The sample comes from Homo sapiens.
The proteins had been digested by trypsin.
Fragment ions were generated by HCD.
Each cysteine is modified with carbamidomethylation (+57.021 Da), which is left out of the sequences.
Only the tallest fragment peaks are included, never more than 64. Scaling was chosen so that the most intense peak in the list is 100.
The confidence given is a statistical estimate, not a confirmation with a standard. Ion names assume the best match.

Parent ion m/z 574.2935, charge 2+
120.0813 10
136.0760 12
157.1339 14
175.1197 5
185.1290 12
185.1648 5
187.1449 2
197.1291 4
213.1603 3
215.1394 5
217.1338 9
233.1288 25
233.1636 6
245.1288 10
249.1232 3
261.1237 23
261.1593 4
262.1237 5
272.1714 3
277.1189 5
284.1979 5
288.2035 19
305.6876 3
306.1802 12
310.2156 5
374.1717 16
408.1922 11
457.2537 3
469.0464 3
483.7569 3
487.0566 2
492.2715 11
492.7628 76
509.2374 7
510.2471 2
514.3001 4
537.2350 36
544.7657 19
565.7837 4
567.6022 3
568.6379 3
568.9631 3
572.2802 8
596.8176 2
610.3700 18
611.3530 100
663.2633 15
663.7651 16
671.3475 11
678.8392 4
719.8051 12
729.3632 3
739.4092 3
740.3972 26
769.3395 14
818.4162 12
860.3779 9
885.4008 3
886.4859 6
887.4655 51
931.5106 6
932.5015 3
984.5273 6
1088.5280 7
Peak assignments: 175.1197 [y1 +R], 288.2035 [y2 +I], 514.3001 [y4 +PQ(+0.98)], 611.3530 [y5 +P], 306.1802 [y5++], 740.3972 [y6 +E], 887.4655 [y7 +F], 984.5273 [y8 +P], 492.7628 [y8++], 261.1237 [b2 +YP], 408.1922 [b3 +F], 537.2350 [b4 +E], 860.3779 [b7 +PPQ(+0.98)], 483.7569 [y8-H2O++], 233.1288 [a2], 509.2374 [a4], 565.7837 [precursor-NH3++], 217.1338 [int PF-CO], 245.1288 [int PF], 249.1232 [int FE-CO], 277.1189 [int FE], 374.1717 [int PFE], 120.0813 [imm F], 136.0760 [imm Y]
Likeliest peptide: YPFEPPQ(+0.98)IR, very strong, 99%
Modified residues: deamidation on Q7; Monoisotopic mass: 1146.5710 Da; Error: +1.3 ppm; Bonds covered: 7 of 8; From protein: Ubiquitin-conjugating enzyme E2 T (UBE2T, Q9NPD8); Residues whose order the peaks leave open: P6-Q7